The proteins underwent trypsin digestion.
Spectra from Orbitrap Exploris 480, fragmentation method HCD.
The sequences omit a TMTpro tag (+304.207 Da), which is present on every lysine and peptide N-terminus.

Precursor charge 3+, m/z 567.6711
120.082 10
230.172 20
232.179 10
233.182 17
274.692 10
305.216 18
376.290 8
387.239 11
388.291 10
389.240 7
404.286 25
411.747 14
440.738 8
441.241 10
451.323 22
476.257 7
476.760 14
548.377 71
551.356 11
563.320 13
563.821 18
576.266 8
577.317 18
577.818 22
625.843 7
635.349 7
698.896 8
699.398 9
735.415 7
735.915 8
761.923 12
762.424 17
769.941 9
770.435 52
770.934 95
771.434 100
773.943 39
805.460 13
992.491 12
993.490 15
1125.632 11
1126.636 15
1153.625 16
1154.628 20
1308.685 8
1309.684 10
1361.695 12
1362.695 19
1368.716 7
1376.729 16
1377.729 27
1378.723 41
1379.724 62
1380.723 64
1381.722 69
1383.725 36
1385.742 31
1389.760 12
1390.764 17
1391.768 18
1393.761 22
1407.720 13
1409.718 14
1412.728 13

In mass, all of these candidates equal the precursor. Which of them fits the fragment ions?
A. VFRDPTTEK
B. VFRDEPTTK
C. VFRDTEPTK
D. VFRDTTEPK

D; VFRDTTEPK. Totals of matched b and y ions: 5 for A, 6 for B, 5 for C and 9 for D.

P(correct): 99%
Identified fragments: y1 451.323 | y2 548.377 | y2 2+ 274.692 | b1 404.286 | b2 551.356 | b4 2+ 411.747 | b7 1153.625 | b7 2+ 577.317 | b8 2+ 625.843 | b4-NH3 805.460 | a1 376.290 | a7 1125.632 | imm. F 120.082 | tag ion 305.216 | b7 2+ M+1 577.818 | a7 M+1 1126.636 | b7 M+1 1154.628